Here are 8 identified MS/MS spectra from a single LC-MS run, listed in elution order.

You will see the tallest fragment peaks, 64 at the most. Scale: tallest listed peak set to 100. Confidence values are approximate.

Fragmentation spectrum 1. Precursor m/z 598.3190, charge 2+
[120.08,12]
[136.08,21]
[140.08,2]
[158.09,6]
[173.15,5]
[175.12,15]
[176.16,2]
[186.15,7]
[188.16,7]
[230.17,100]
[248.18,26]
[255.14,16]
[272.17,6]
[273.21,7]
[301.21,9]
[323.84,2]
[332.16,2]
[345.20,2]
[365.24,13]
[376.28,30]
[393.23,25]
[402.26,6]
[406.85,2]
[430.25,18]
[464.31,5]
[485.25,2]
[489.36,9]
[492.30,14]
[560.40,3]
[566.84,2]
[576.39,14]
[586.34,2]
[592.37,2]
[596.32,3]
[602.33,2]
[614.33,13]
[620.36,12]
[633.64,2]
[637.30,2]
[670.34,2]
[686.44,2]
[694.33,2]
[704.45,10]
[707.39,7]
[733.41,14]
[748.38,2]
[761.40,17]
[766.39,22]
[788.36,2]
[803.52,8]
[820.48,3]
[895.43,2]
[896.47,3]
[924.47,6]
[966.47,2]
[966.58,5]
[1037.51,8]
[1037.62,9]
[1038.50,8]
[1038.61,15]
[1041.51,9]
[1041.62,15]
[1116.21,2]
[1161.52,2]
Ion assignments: 175.12: y(1) +R, 272.17: y(2) +P, 766.39: y(6), 895.43: y(7) +E, 301.21: b(1) +[+229.1629]-A, 430.25: b(2) +E, 614.33: b(4) +PS, 761.40: b(5) +F, 924.47: b(6) +Y, 158.09: y(1)-NH3, 255.14: y(2)-NH3, 748.38: y(6)-H2O, 596.32: b(4)-H2O, 273.21: a(1), 402.26: a(2), 586.34: a(4), 733.41: a(5), 896.47: a(6), 332.16: internal-PSF, 120.08: immonium F, 136.08: immonium Y, 230.17: whole tag
Candidate peptides: {"[+229.1629]-AEPSFYPR": 0.99}
Bond coverage: 6 of 7; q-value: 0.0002; Protein: Nucleolar protein 11 (NOL11, Q9H8H0); Order taken from the database: P3-S4

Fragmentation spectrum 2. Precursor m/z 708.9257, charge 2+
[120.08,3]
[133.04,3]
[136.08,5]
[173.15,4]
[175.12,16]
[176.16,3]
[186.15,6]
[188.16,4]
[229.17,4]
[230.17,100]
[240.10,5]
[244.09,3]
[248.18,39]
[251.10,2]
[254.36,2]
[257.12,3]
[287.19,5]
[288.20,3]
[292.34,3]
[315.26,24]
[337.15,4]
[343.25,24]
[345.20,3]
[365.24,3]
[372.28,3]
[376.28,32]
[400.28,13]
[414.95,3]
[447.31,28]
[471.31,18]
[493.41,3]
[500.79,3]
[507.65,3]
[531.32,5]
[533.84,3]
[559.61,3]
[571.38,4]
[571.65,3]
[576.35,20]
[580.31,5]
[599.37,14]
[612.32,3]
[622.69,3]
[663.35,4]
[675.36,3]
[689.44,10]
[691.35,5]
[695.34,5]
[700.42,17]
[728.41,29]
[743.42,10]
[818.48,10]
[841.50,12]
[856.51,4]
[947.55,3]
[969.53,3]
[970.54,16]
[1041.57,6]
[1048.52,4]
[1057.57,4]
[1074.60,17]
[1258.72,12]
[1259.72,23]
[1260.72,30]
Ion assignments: 376.28: y(1) +K[+229.1629], 447.31: y(2) +A, 576.35: y(3) +E, 689.44: y(4) +I, 818.48: y(5) +E, 1074.60: y(7) +QQ, 343.25: b(1) +[+229.1629]-I, 471.31: b(2) +Q, 599.37: b(3) +Q, 728.41: b(4) +E, 841.50: b(5) +I, 970.54: b(6) +E, 1041.57: b(7) +A, 1057.57: y(7)-NH3, 315.26: a(1), 571.38: a(3), 700.42: parent-NH3^2, 257.12: internal-QQ, 230.17: whole tag
Candidate peptides: {"[+229.1629]-IQQEIEAK[+229.1629]": 0.99}
Bond coverage: 7 of 7; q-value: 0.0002; Protein: StAR-related lipid transfer protein 13 (STARD13, Q9Y3M8); Order taken from the database: none

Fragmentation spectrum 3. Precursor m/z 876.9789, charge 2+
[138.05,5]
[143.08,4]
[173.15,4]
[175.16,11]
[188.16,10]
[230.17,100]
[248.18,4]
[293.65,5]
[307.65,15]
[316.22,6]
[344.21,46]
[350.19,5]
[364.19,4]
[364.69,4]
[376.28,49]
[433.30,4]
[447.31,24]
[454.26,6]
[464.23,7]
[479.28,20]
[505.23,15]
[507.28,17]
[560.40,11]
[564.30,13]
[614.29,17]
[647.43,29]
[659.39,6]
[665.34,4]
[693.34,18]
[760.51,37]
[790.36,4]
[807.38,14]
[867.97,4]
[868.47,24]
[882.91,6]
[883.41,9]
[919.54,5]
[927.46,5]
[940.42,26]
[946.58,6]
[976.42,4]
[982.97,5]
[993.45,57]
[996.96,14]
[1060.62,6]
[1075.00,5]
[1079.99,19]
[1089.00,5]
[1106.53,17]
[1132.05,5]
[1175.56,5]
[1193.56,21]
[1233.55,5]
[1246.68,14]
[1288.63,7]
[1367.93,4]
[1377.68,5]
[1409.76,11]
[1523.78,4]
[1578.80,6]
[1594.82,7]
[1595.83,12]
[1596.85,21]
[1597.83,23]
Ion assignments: 376.28: y(1) +K[+229.1629], 447.31: y(2) +A, 560.40: y(3) +L, 647.43: y(4) +S, 760.51: y(5) +L, 946.58: y(7) +AD, 1060.62: y(8) +N, 1246.68: y(10) +GE, 1409.76: y(11) +Y, 344.21: b(1) +[+229.1629]-N, 507.28: b(2) +Y, 564.30: b(3) +G, 693.34: b(4) +E, 807.38: b(5) +N, 993.45: b(7) +AD, 1106.53: b(8) +L, 1193.56: b(9) +S, 1377.68: b(11) +LA, 790.36: b(5)-NH3, 976.42: b(7)-NH3, 1175.56: b(9)-H2O, 1288.63: b(10)-H2O, 316.22: a(1), 479.28: a(2), 665.34: a(4), 867.97: parent-H2O^2, 868.47: parent-NH3^2, 230.17: whole tag
Candidate peptides: {"[+229.1629]-NYGENADLSLAK[+229.1629]": 0.99}
Bond coverage: 10 of 11; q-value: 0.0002; Protein: [F-actin]-monooxygenase MICAL2 (MICAL2, O94851); Order taken from the database: A6-D7

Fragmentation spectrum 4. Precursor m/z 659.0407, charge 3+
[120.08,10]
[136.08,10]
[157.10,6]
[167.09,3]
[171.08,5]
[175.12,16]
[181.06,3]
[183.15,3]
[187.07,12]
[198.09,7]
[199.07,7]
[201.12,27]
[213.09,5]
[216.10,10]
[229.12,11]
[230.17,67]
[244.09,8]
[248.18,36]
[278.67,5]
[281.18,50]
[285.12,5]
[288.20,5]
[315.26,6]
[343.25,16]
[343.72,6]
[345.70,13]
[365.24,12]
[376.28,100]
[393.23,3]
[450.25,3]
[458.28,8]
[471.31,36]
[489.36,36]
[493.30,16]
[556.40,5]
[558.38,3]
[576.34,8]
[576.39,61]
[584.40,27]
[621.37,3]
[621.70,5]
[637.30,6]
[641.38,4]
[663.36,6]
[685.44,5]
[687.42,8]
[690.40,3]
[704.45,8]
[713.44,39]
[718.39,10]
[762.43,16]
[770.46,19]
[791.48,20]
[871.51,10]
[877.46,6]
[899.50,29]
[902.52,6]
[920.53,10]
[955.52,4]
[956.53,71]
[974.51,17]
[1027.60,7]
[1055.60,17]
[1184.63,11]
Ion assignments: 376.28: y(1) +K[+229.1629], 489.36: y(2) +I, 576.39: y(3) +S, 704.45: y(4) +Q, 791.48: y(5) +S, 920.53: y(6) +E, 343.25: b(1) +[+229.1629]-L, 471.31: b(2) +Q, 584.40: b(3) +I, 713.44: b(4) +E, 770.46: b(5) +G, 899.50: b(6) +E, 956.53: b(7) +G, 1055.60: b(8) +V, 1184.63: b(9) +E, 558.38: y(3)-H2O, 687.42: y(4)-NH3, 343.72: y(4)-H2O^2, 902.52: y(6)-H2O, 315.26: a(1), 556.40: a(3), 685.44: a(4), 871.51: a(6), 1027.60: a(8), 157.10: internal-GV, 187.07: internal-EG, 198.09: internal-SQ-H2O, 201.12: internal-SI, 216.10: internal-SQ, 229.12: internal-VE, 244.09: internal-GEG, 230.17: whole tag
Candidate peptides: {"[+229.1629]-LQIEGEGVESQSIK[+229.1629]": 0.99}
Bond coverage: 13 of 13; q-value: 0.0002; Protein: Sterile alpha motif domain-containing protein 12 (SAMD12, Q8N8I0); Order taken from the database: none

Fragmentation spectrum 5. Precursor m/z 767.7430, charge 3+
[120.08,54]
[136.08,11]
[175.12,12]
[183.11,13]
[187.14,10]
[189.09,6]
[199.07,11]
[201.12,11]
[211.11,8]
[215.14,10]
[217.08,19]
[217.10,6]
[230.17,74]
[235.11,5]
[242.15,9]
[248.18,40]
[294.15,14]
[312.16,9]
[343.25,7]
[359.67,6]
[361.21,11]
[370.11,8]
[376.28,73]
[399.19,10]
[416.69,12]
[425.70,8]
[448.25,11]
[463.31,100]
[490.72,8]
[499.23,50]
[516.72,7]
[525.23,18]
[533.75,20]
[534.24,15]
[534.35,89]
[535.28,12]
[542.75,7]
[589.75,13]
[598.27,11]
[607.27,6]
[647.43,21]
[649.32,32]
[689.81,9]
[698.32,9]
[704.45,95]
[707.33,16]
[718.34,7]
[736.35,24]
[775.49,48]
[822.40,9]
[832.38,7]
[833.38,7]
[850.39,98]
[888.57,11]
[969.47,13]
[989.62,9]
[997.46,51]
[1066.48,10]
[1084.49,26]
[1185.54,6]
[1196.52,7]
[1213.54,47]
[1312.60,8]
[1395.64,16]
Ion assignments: 376.28: y(1) +K[+229.1629], 463.31: y(2) +S, 534.35: y(3) +A, 647.43: y(4) +L, 704.45: y(5) +G, 775.49: y(6) +A, 888.57: y(7) +L, 989.62: y(8) +T, 361.21: b(1) +[+229.1629]-M, 448.25: b(2) +S, 535.28: b(3) +S, 649.32: b(4) +N, 736.35: b(5) +S, 850.39: b(6) +N, 997.46: b(7) +F, 1084.49: b(8) +S, 1213.54: b(9) +E, 1312.60: b(10) +V, 718.34: b(5)-H2O, 832.38: b(6)-H2O, 1066.48: b(8)-H2O, 1395.64: b(11)-H2O, 822.40: a(6), 969.47: a(7), 1185.54: a(9), 183.11: internal-VT-H2O, 187.14: internal-TL-CO, 189.09: internal-SE-CO, 199.07: internal-SE-H2O, 201.12: internal-VT, 215.14: internal-TL, 217.08: internal-SE, 217.10: internal-FS-H2O, 235.11: internal-FS, 242.15: internal-LAG, 120.08: immonium F, 230.17: whole tag, 833.38: b(6)-H2O 13C
Candidate peptides: {"[+229.1629]-MSSNSNFSEVTLAGLASK[+229.1629]": 0.99}
Bond coverage: 17 of 17; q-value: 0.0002; Protein: Supervillin (SVIL, O95425); Order taken from the database: none

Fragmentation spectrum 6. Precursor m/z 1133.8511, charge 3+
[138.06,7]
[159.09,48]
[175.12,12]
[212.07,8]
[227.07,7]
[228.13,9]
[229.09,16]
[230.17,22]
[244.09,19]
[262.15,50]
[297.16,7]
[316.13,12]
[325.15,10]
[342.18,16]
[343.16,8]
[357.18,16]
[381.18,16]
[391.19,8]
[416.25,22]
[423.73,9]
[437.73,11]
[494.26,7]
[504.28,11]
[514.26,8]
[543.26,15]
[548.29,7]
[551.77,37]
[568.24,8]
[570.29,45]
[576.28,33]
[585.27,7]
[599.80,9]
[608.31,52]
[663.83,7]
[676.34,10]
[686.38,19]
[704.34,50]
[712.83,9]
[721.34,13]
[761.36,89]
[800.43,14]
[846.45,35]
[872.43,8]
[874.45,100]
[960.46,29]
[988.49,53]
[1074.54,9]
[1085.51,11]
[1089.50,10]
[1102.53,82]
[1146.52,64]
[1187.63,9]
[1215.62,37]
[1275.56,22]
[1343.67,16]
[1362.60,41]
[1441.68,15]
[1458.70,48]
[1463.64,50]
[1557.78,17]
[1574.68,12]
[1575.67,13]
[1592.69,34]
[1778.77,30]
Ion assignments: 175.12: y(1) +R, 262.15: y(2) +S, 391.19: y(3) +E, 504.28: y(4) +L, 416.25: b(1) +[+229.1629]-W, 576.28: b(2) +C[+57.0215], 704.34: b(3) +Q, 761.36: b(4) +G, 874.45: b(5) +I, 988.49: b(6) +N, 1102.53: b(7) +N, 1215.62: b(8) +L, 1343.67: b(9) +Q, 1458.70: b(10) +D, 1557.78: b(11) +V, 686.38: y(6)-CH4SO, 800.43: y(7)-CH4SO, 960.46: y(8)-CH4SO, 1089.50: y(9)-CH4SO, 1146.52: y(10)-CH4SO, 1275.56: y(11)-CH4SO, 1362.60: y(12)-CH4SO, 1463.64: y(13)-CH4SO, 1592.69: y(14)-CH4SO, 1778.77: y(15)-CH4SO, 1085.51: b(7)-NH3, 1441.68: b(10)-NH3, 548.29: a(2), 676.34: a(3), 846.45: a(5), 1074.54: a(7), 1187.63: a(8), 228.13: internal-IN, 229.09: internal-NN, 244.09: internal-QD, 316.13: internal-WE, 342.18: internal-INN, 343.16: internal-QDV, 357.18: internal-LQD, 159.09: immonium W, 230.17: whole tag
Candidate peptides: {"[+229.1629]-WC[+57.0215]QGINNLQDVWETSEGEC[+57.0215]NVM[+15.9949]LESR": 0.99}
Bond coverage: 15 of 25; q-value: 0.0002; Protein: Pre-mRNA-processing-splicing factor 8 (PRPF8, Q6P2Q9); Order taken from the database: W12-M22

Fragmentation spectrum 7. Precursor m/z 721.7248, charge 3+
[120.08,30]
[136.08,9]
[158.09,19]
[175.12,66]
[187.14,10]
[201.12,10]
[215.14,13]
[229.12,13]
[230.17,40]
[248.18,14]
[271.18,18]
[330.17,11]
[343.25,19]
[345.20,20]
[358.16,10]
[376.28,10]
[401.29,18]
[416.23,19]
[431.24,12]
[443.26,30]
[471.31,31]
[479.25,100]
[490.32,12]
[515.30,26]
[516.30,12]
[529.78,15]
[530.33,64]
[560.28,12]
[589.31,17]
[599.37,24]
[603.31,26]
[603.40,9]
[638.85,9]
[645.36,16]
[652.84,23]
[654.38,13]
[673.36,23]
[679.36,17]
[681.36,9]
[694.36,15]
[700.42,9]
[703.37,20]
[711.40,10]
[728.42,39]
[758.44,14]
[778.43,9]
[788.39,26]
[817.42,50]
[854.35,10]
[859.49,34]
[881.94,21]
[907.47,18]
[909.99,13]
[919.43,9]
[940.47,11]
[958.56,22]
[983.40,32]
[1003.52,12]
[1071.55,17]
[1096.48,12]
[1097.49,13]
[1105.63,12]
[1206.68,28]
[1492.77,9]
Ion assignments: 175.12: y(1) +R, 401.29: y(3) +IL, 530.33: y(4) +E, 645.36: y(5) +D, 758.44: y(6) +L, 859.49: y(7) +T, 958.56: y(8) +V, 1105.63: y(9) +F, 1206.68: y(10) +T, 1492.77: y(13) +GND, 909.99: y(16)^2 +AVR, 345.20: b(1) +[+229.1629]-D, 416.23: b(2) +A, 515.30: b(3) +V, 479.25: b(7)^2, 529.78: b(8)^2 +T, 603.31: b(9)^2 +F, 652.84: b(10)^2 +V, 703.37: b(11)^2 +T, 817.42: b(13)^2 +LD, 881.94: b(14)^2 +E, 158.09: y(1)-NH3, 271.18: y(2)-NH3, 654.38: b(4)-NH3, 711.40: b(5)-NH3, 940.47: b(7)-NH3, 694.36: b(11)-H2O^2, 187.14: internal-TL-CO, 201.12: internal-VT, 215.14: internal-TL, 229.12: internal-LD, 330.17: internal-TLD, 358.16: internal-LDE, 120.08: immonium F, 230.17: whole tag
Candidate peptides: {"[+229.1629]-DAVRGNDTFVTLDEILR": 0.99}
Bond coverage: 13 of 16; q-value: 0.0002; Protein: Double-strand break repair protein MRE11 (MRE11, P49959); Order taken from the database: G5-D7
Probable second peptide in the scan: [+229.1629]-LQQELDDATMDLEQQR (3+), giving 431.24: y(3), 471.31: b(2), 560.28: y(4), 599.37: b(3), 673.36: y(5), 728.42: b(4), 788.39: y(6), 919.43: y(7), 1071.55: b(7)

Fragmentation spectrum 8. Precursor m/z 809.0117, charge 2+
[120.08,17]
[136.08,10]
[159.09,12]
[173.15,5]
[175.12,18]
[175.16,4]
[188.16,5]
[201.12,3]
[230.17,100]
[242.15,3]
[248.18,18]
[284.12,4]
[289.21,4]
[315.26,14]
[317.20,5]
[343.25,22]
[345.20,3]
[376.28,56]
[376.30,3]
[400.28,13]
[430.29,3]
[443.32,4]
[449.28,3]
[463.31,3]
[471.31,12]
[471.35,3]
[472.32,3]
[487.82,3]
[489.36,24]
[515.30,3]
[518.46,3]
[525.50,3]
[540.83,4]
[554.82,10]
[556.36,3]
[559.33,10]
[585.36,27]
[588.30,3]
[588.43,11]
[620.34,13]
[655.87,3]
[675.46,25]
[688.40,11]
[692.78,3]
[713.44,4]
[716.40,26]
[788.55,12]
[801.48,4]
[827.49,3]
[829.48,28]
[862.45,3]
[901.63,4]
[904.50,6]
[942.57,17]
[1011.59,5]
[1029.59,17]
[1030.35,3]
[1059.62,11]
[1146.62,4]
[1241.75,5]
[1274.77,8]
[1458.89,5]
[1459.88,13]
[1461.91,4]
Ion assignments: 376.28: y(1) +K[+229.1629], 489.36: y(2) +L, 588.43: y(3) +V, 675.46: y(4) +S, 788.55: y(5) +I, 901.63: y(6) +L, 1274.77: y(10), 343.25: b(1) +[+229.1629]-L, 400.28: b(2) +G, 471.31: b(3) +A, 585.36: b(4) +N, 716.40: b(5) +M, 829.48: b(6) +L, 942.57: b(7) +I, 1029.59: b(8) +S, 1241.75: b(10) +VL, 471.35: y(2)-H2O, 1011.59: b(8)-H2O, 315.26: a(1), 443.32: a(3), 688.40: a(5), 201.12: internal-IS, 230.17: whole tag
Candidate peptides: {"[+229.1629]-LGANMLISVLK[+229.1629]": 0.99}
Bond coverage: 10 of 10; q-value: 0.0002; Protein: Methionyl-tRNA formyltransferase, mitochondrial (MTFMT, Q96DP5); Order taken from the database: none

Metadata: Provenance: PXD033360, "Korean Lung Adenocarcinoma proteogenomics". Organism of origin: Homo sapiens. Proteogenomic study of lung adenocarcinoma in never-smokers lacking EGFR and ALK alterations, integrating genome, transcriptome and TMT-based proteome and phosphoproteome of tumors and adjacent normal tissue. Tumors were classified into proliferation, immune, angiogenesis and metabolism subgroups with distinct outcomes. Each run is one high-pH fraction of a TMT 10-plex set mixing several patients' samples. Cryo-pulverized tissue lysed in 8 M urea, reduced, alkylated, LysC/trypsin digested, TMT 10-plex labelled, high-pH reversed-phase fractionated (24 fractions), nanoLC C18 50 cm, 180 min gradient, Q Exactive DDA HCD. Sample details: material: lung tissue; clinical group: never-smoker lung adenocarcinoma without EGFR or ALK alteration; extract: tryptic peptides, high-pH reversed-phase fraction, global proteome; fraction: 10. The protease used was trypsin. The measurements used Q Exactive as the mass spectrometer and HCD for fragmentation.